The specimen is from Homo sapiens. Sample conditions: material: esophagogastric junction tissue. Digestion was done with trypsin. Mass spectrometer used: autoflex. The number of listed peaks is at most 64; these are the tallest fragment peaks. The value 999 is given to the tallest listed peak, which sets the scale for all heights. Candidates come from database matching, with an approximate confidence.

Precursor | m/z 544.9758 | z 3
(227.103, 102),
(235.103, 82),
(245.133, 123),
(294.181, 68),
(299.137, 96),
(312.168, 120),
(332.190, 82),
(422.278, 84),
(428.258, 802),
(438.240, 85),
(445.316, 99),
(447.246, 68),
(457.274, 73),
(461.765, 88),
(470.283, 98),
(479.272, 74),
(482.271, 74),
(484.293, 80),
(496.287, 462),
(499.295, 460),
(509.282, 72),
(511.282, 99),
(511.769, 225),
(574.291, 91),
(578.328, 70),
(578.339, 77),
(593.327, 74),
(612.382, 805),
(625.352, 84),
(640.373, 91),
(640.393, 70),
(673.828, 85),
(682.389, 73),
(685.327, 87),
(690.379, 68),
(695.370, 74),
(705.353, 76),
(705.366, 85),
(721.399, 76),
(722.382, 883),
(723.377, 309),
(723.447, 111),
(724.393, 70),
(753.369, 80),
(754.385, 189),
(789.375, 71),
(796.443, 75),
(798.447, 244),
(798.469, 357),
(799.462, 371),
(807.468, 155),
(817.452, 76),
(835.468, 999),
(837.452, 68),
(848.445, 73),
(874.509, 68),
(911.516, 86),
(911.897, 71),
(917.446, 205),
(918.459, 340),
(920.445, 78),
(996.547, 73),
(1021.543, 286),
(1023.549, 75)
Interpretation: RIPEPELWLAVGPR
Assignment confidence: 90%
Also possible: none close
Modifications: none
Formula: C76H121N21O19
Calculated monoisotopic mass: 1631.9148 Da
Explained intensity: 54%
Cleavages seen: 6 of 13
Neutral mass: 1631.906 Da
Fragment assignments: 835.468 = b7; 722.382 = b6; 612.382 = y6; 428.258 = y4; 496.287 = b4; 499.295 = y5; 798.469 = y7; 1021.543 = b8; 807.468 = a7; 312.168 = y3-NH3; 227.103 = int(PE); 511.282 = b8++; 484.293 = int(LWLA); 705.353 = b6-NH3; 721.399 = b13-NH3++; 817.452 = b7-H2O; 1023.549 = y9-NH3; 482.271 = y5-NH3